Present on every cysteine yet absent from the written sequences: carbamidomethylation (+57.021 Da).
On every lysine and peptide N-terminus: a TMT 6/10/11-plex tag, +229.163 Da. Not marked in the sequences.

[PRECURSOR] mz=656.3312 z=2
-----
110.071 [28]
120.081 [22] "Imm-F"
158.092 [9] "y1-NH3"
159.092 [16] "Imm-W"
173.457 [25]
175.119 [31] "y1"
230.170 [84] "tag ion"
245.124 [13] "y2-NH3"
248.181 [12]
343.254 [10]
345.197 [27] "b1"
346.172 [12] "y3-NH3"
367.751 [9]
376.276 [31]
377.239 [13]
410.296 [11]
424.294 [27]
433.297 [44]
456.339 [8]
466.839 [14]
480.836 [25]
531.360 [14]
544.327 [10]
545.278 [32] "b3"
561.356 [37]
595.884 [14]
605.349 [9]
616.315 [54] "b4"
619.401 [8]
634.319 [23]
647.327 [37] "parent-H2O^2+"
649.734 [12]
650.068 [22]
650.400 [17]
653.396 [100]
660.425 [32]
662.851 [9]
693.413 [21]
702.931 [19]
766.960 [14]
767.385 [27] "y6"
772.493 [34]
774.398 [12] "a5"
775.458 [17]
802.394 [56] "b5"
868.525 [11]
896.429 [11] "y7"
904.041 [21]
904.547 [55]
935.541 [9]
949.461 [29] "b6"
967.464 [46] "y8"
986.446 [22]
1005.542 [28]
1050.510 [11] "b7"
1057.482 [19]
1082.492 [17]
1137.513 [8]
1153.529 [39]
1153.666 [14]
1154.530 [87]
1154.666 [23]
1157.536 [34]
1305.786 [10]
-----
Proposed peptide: DAEAWFTSR, 99%
Molecular formula: C56[13C]4H87N14[15N]O18 | Calculated monoisotopic mass: 1310.6458 Da | Share of listed intensity explained: 33% | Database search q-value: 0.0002 | Source protein: Keratin, type I cytoskeletal 19 (KRT19, P08727) | Protein's organism: Homo sapiens | Residues the ladder does not order: none

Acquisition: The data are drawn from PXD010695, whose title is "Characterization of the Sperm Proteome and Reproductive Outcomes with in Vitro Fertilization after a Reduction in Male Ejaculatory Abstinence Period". The sample derives from Homo sapiens. Digestion was done with trypsin. Instrument: Orbitrap Fusion, HCD.